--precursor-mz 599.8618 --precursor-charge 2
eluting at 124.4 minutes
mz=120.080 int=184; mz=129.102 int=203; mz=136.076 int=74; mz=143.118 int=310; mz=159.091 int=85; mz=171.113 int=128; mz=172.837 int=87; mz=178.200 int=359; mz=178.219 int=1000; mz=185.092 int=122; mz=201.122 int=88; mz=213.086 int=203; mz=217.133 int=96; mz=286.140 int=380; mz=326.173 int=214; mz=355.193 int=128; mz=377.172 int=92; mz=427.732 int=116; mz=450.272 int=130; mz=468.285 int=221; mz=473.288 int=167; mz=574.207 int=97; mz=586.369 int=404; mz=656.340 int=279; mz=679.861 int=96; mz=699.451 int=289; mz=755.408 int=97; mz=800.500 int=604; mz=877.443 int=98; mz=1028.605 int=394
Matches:
1) AVDLTLLANLR | near certain, 99%
Modifications: none | Calculated mass: 1197.7081 Da | Backbone bonds with an ion: 6 of 10 | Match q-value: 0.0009 | Protein: Tyrosine-protein kinase receptor Tie-1 (TIE1, G7MGE5) | Species: Macaca mulatta | Termini: one end was not made by the enzyme | Order not fixed by the main ion series: A1-V2, A8-R11
Explained peaks: 143.118 is a2, 171.113 is b2, 286.140 is b3, 473.288 is y4, 586.369 is y5, 699.451 is y6, 800.500 is y7, 1028.605 is y9

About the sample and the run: Source organism: Macaca mulatta. Recorded for this sample: material: depleted plasma; health: cortical injury of primary motor cortex; time: 14 days after injury (before second infusion). The digestion used trypsin. The fragmentation method was HCD, and the measurements were made on Orbitrap Fusion Lumos.